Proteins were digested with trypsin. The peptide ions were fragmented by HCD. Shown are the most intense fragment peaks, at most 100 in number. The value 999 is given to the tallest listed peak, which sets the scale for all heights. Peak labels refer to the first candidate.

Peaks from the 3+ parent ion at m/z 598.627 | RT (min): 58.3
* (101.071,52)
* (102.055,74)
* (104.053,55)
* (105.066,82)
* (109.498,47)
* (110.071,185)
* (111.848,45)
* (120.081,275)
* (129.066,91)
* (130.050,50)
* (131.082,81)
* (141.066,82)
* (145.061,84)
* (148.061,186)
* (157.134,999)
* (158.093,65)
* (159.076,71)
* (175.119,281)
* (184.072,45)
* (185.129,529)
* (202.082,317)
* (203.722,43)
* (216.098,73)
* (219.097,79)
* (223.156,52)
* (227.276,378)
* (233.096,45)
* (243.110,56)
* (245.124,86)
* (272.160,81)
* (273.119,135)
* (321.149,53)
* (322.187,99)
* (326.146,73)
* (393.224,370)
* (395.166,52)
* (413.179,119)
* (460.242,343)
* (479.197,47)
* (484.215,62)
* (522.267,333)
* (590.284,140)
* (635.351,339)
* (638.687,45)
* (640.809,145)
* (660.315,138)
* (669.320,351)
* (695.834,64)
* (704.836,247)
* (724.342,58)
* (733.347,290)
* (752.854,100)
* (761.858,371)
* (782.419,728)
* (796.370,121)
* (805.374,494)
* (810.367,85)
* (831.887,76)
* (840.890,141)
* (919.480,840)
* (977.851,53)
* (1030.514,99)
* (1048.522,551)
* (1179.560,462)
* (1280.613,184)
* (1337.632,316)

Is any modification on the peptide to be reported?
No, none to report.

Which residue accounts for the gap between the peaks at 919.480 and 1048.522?
gap=129.042; residue=glutamate (E); residue mass=129.043

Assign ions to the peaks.
- 101.071: internal GA-CO
- 102.055: Imm-E
- 104.053: Imm-M
- 110.071: Imm-H
- 120.081: Imm-F
- 129.066: internal GA
- 131.082: internal AS-CO
- 141.066: internal AS-H2O
- 145.061: internal SG
- 157.134: a2
- 158.093: y1-NH3
- 159.076: internal AS
- 175.119: y1
- 184.072: internal SGG-H2O
- 185.129: b2
- 202.082: internal SGG
- 216.098: internal ASG
- 233.096: internal TM
- 243.110: internal GGAG
- 272.160: b3
- 273.119: internal ASGG
- 322.187: y2
- 393.224: y3
- 460.242: y7²⁺
- 522.267: y4
- 590.284: y9²⁺
- 635.351: y5
- 640.809: y10²⁺
- 660.315: y11-H2O²⁺
- 669.320: y11²⁺
- 695.834: y12-H2O²⁺
- 704.836: y12²⁺
- 724.342: y13-H2O²⁺
- 733.347: y13²⁺
- 752.854: y14-H2O²⁺
- 761.858: y14²⁺
- 782.419: y6
- 796.370: y15-H2O²⁺
- 805.374: y15²⁺
- 831.887: y16-H2O²⁺
- 840.890: y16²⁺
- 919.480: y7
- 1030.514: y8-H2O
- 1048.522: y8
- 1179.560: y9
- 1280.613: y10
- 1337.632: y11

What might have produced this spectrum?
IASGGAGTMEHFLEAFR (prob. 99%)